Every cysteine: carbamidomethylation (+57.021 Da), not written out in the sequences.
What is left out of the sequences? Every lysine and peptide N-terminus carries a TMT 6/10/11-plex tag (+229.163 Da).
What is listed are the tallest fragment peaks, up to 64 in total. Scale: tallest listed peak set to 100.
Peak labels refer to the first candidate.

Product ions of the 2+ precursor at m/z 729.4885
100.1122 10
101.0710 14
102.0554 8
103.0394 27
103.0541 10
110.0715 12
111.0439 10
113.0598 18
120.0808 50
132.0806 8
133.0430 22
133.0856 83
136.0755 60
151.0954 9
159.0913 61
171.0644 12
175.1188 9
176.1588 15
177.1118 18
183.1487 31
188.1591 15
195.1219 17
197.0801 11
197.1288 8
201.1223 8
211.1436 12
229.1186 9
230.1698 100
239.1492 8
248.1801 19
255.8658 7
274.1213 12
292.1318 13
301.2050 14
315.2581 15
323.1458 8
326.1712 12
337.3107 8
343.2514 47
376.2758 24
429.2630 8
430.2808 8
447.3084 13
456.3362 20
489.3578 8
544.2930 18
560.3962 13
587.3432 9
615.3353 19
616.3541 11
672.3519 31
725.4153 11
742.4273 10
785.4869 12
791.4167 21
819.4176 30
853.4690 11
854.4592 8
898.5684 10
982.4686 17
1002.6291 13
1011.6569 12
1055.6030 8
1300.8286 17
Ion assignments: 102.0554 (immonium E) | 230.1698 (cleaved tag) | 315.2581 (a1) | 343.2514 (b1) | 376.2758 (y1) | 430.2808 (y2-NH3) | 447.3084 (y2) | 456.3362 (b2) | 560.3962 (y3) | 785.4869 (b5) | 898.5684 (b6) | 1002.6291 (y7) | 1011.6569 (b7)
Candidate peptides:
1. LIISEILAK (0.99)
Molecular formula: C63[13C]8H126N12[15N]2O17
Calculated mass: 1456.9634 Da
Precursor error: -0.7 ppm
Protein: Secretoglobin family 1A member 1 (F6SUP2)
Protein positions: 75-83
Species: Equus caballus
Observed mass: 1456.962 Da
Residues whose order the peaks leave open: I3-E5

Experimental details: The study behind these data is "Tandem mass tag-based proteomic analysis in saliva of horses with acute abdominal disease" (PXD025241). The sample was sourced from Equus caballus. Sample details: material: saliva; mixed conditions: acute abdominal disease and healthy horses with pooled internal standard. The proteins were cleaved with trypsin. Instrument: Q Exactive Plus.